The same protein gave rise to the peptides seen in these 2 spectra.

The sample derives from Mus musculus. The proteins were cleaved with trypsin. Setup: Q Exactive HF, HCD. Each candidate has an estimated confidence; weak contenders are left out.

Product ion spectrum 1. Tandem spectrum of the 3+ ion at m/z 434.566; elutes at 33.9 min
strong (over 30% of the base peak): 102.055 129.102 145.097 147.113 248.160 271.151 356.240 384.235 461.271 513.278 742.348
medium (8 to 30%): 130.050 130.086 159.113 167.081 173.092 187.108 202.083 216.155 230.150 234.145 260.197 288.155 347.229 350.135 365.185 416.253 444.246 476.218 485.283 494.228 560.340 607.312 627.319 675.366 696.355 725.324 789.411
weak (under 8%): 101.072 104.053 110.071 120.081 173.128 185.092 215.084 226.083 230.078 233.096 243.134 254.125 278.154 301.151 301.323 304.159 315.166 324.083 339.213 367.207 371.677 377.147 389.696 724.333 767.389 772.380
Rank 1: RNLENDVNSLK [almost certain]
Marked peaks: 102.055: imm E | 129.102: y1-H2O | 130.086: y1-NH3 | 147.113: y1 | 202.083: int. NS | 230.078: int. ND | 243.134: int. LE | 254.125: b2-NH3 | 260.197: y2 | 271.151: b2 | 301.151: int. VNS | 315.166: int. NSL | 347.229: y3 | 356.240: a3 | 367.207: b3-NH3 | 371.677: b6^2 | 384.235: b3 | 444.246: y4-NH3 | 461.271: y4 | 485.283: a4 | 513.278: b4 | 560.340: y5 | 627.319: b5 | 675.366: y6 | 724.333: b6-H2O | 725.324: b6-NH3 | 742.348: b6 | 772.380: y7-NH3 | 789.411: y7

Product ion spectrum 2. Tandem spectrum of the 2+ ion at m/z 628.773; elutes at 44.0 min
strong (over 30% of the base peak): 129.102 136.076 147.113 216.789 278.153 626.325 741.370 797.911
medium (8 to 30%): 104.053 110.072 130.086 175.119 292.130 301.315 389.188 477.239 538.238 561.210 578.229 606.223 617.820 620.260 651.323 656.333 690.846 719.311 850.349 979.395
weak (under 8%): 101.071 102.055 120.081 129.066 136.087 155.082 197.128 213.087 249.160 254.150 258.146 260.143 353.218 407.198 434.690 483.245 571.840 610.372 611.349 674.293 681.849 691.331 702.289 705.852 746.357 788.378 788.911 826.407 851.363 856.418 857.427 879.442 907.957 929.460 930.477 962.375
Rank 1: (-17.03)-QENNHLMEMK [almost certain]
Marked peaks: 101.071: imm Q | 102.055: imm E | 104.053: imm M | 110.072: imm H | 129.102: y1-H2O | 130.086: y1-NH3 | 147.113: y1 | 213.087: a2 | 260.143: y2-H2O | 278.153: y2 | 389.188: y3-H2O | 407.198: y3 | 538.238: y4 | 578.229: a5 | 606.223: b5 | 620.260: precursor-NH3^2 | 651.323: y5 | 702.289: b6-NH3 | 719.311: b6 | 788.378: y6 | 850.349: b7 | 962.375: b8-NH3 | 979.395: b8

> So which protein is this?
Rho-associated protein kinase 2 (Rock2, P70336).

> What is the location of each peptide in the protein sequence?
RNLENDVNSLK (527-537), QENNHLMEMK (829-838).

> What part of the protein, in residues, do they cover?
21 of 1388 residues; coverage 2%.